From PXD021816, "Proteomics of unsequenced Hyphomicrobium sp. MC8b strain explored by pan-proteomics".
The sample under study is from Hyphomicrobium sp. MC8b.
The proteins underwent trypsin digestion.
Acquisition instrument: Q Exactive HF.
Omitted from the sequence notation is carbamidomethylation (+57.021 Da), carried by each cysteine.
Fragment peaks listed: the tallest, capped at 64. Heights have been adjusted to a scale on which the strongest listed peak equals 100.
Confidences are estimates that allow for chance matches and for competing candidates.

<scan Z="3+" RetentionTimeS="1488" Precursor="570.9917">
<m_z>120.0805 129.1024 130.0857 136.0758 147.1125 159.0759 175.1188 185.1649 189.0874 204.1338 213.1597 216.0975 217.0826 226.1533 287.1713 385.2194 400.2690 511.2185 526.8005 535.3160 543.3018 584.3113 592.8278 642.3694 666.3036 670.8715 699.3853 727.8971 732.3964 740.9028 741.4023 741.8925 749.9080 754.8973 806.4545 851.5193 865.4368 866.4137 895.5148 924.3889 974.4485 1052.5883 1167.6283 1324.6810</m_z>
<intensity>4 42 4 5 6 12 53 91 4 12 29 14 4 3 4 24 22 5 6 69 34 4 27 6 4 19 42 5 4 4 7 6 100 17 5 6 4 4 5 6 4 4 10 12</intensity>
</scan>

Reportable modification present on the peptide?
No reportable modification.

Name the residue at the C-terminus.
R, that is, arginine.

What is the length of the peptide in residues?
The peptide has 16 residues.

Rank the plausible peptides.
VLTGGVDSNALQRPKR
Chance of being right: 0.99

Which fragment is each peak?
y(14)++ 749.9080, a(2) 185.1649, y(9)++ 535.3160, y(1) 175.1188, y(13)++ 699.3853, b(2) 213.1597, y(10)++ 592.8278, y(3) 400.2690, y(12)++ 670.8715, int(TGG) 216.0975, int(TG) 159.0759, y(10)-NH3 1167.6283, y(14)-NH3++ 741.4023, y(7)-NH3 851.5193, y(9)-NH3++ 526.8005, y(11)++ 642.3694, y(15)++ 806.4545, y(9)-NH3 1052.5883, y(14)-H2O++ 740.9028, y(10)-NH3++ 584.3113, int(PK) 226.1533

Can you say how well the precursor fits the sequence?
From the calculated m/z, 570.9918, an error of -0.2 ppm follows.